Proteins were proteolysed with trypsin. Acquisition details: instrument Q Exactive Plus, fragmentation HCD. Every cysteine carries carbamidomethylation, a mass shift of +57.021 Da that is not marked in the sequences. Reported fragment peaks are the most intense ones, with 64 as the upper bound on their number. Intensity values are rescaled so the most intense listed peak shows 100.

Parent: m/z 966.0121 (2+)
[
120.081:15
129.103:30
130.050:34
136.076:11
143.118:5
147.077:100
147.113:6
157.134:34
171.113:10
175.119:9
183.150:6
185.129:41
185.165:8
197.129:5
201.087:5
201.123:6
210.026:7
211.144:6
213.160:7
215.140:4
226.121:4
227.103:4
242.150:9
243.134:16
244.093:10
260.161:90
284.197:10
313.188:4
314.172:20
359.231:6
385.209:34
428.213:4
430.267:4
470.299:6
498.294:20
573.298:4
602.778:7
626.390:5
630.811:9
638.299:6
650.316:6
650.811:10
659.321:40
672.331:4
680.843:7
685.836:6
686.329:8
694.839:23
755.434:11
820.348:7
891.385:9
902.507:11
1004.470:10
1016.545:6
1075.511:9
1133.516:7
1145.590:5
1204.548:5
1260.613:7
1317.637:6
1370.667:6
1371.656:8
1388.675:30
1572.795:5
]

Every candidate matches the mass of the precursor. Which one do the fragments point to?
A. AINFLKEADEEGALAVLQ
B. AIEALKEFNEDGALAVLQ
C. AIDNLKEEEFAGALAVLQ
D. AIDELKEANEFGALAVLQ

Best fit: B

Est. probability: 0.99
Assigned peaks: [(147.077, "y1"), (260.161, "y2"), (359.231, "y3"), (430.267, "y4"), (185.129, "b2"), (314.172, "b3"), (385.209, "b4"), (498.294, "b5"), (626.390, "b6"), (755.434, "b7"), (902.507, "b8"), (1016.545, "b9"), (1145.590, "b10"), (573.298, "b10++"), (1260.613, "b11"), (630.811, "b11++"), (1317.637, "b12"), (659.321, "b12++"), (1388.675, "b13"), (694.839, "b13++"), (1572.795, "b15"), (130.050, "y1-NH3"), (242.150, "y2-H2O"), (243.134, "y2-NH3"), (650.316, "b12-H2O++"), (650.811, "b12-NH3++"), (1370.667, "b13-H2O"), (1371.656, "b13-NH3"), (685.836, "b13-H2O++"), (686.329, "b13-NH3++"), (157.134, "a2"), (470.299, "a5"), (143.118, "int(AV-CO)"), (171.113, "int(AV)"), (185.165, "int(VL-CO)"), (201.087, "int(EA)"), (213.160, "int(VL)"), (244.093, "int(NE)"), (284.197, "int(LAV)"), (313.188, "int(GALA)"), (120.081, "imm(F)")]